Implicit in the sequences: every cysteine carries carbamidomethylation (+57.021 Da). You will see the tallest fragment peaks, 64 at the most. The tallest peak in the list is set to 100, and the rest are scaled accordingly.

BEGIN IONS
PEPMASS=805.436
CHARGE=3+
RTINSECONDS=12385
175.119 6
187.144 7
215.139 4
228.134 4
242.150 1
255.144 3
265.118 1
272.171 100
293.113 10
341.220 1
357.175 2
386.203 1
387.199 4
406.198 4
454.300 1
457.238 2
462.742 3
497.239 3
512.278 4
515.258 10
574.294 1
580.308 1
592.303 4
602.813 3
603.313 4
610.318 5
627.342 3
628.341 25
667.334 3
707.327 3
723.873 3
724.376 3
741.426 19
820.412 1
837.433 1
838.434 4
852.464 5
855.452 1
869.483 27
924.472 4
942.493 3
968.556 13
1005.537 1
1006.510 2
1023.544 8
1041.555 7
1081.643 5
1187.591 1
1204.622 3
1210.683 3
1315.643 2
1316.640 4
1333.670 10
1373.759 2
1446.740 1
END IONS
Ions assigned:
ion	m/z
y1 +R	175.119
y2 +P	272.171
y3 +D	387.199
y4 +Q	515.258
y5 +I	628.341
y6 +L	741.426
y7 +Q	869.483
y8 +V	968.556
y9 +L	1081.643
y10 +E	1210.683
y11 +Y	1373.759
b2 +TL	215.139
b4 +GN	386.203
b5 +A	457.238
b7 +GI	627.342
b9 +DL	855.452
b10 +S	942.493
b11 +V	1041.555
b12 +Y	1204.622
b13 +E	1333.670
b14 +L	1446.740
y2-NH3	255.144
y7-NH3	852.464
b6-NH3	497.239
b7-NH3	610.318
b8-H2O	724.376
b9-H2O	837.433
b9-NH3	838.434
b10-H2O	924.472
b11-H2O	1023.544
b12-NH3	1187.591
b13-H2O	1315.643
b13-NH3	1316.640
a2	187.144
internal VQ	228.134
internal QL	242.150
internal YE-CO	265.118
internal YE	293.113
internal LVQ	341.220
internal IQD	357.175
internal YEL	406.198
internal LVQL	454.300
Best match: TLGNAGIDLSVYELVQLIQDPR
Chance of being right: 0.50
Could also be: TLGNAGIDLSVYELVQIIQDPR 0.50
Mass alone cannot separate the I and L versions.
Precursor neutral mass: 2413.286 Da

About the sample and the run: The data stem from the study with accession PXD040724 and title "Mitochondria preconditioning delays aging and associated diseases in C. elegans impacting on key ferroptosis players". The sample is from Caenorhabditis elegans. About 4000 worms per sample lysed with a TissueLyser II, in-solution tryptic digestion, micro-SPE clean-up, LC-MS/MS on a Q Exactive. Conditions of this sample: material: whole worms; extract: tryptic digest of worm lysate. Proteolysis was carried out with trypsin. The instrument was Q Exactive.